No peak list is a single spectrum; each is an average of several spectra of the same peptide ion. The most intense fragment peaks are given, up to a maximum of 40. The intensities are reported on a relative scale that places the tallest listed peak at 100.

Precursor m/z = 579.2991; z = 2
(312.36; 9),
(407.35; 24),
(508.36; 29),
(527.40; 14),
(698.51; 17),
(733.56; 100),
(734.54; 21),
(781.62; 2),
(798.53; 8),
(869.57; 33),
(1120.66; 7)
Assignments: [(733.56, "y8"), (312.36, "b3 +E[Glu->pyro-Glu]LS"), (798.53, "b8"), (869.57, "b9 +A"), (407.35, "b4-H2O"), (508.36, "b5-H2O"), (781.62, "b8-NH3"), (734.54, "y8 isotope")]
Peptide candidates:
1) E[Glu->pyro-Glu]LSLTTGNAGGR [strong, 90%]
Modifications: cyclisation to pyroglutamate on E1
Molecular formula: C47H80N16O18
Monoisotopic mass: 1156.5836 Da
Cleavages seen: 4 of 11

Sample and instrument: The sample originates from Arabidopsis thaliana. Fragmentation: CID. Low-resolution MS/MS; allow 0.5 m/z on fragment masses.